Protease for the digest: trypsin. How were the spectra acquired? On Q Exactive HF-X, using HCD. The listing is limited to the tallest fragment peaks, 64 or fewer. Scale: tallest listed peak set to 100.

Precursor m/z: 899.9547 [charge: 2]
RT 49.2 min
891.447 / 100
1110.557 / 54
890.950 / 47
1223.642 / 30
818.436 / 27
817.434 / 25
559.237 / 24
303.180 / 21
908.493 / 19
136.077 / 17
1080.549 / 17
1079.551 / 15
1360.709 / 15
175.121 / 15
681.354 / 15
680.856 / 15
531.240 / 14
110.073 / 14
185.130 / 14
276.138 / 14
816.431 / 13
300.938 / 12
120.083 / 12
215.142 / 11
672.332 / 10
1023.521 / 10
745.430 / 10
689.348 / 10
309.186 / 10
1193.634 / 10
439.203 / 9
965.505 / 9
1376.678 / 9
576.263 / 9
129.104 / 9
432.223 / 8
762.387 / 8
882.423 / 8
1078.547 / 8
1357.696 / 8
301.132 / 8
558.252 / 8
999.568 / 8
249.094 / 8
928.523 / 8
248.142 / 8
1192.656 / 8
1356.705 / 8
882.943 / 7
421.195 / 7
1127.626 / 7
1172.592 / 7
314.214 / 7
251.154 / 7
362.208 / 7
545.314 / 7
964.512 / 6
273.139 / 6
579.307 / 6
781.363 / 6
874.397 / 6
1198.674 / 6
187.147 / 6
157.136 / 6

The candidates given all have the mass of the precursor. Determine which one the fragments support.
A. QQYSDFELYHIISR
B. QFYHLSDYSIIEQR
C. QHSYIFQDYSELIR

B - QFYHLSDYSIIEQR.

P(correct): 0.99
Interpreted peaks: 110.073 (imm(H)), 120.083 (imm(F)), 136.077 (imm(Y)), 175.121 (y1), 248.142 (a2), 251.154 (int(HL)), 273.139 (int(YH-CO)), 276.138 (b2), 301.132 (int(YH)), 303.180 (y2), 314.214 (int(SII)), 421.195 (b3-H2O), 432.223 (y3), 439.203 (b3), 545.314 (y4), 558.252 (b4-H2O), 559.237 (b4-NH3), 576.263 (b4), 680.856 (y11++), 681.354 (y11++ M+1), 689.348 (b5), 745.430 (y6), 762.387 (y12++), 890.950 (prec-H2O++), 891.447 (prec-NH3++), 908.493 (y7), 1023.521 (y8), 1110.557 (y9), 1223.642 (y10), 1360.709 (y11)